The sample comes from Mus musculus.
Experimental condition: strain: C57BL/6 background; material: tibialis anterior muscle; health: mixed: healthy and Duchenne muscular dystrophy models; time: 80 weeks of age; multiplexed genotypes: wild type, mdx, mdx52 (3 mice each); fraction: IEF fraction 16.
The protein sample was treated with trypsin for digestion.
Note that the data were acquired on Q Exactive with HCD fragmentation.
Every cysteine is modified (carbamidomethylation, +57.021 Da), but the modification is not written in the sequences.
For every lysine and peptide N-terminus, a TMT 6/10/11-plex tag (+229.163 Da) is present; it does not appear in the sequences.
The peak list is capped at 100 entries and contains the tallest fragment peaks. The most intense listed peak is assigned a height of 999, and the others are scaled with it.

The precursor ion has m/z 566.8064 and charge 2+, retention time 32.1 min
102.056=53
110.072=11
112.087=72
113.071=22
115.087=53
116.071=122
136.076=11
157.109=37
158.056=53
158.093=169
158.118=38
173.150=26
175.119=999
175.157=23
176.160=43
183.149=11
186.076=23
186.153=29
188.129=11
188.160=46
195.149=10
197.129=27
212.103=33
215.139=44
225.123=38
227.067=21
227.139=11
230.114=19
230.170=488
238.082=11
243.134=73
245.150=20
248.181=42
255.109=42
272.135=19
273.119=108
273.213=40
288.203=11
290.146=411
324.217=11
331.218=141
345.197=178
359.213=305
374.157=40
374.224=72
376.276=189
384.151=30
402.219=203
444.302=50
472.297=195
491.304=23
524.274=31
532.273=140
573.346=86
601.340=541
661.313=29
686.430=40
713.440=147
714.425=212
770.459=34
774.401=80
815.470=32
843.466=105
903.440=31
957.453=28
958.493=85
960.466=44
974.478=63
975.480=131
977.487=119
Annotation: 175.119 = y1, 601.340 = b3, 230.170 = whole tag, 290.146 = y2, 359.213 = b1, 714.425 = b4, 472.297 = b2, 158.093 = y1-NH3, 331.218 = a1, 532.273 = y4, 273.119 = y2-NH3, 843.466 = b5, 573.346 = a3, 958.493 = b6, 774.401 = y6, 243.134 = internal-LE, 112.087 = immonium R-NH3, 102.056 = immonium E, 444.302 = a2, 215.139 = internal-LE-CO, 686.430 = a4, 225.123 = internal-LE-H2O, 157.109 = y1-H2O, 815.470 = a5, 661.313 = y5, 272.135 = y2-H2O
Match: ELELEDR, probability 99%
Modified residues: only the fixed ones
Error: +0.7 ppm
Intensity explained: 68%
Cleavages seen: 6 of 6
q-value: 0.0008
Species: Mus musculus
Order taken from the database: none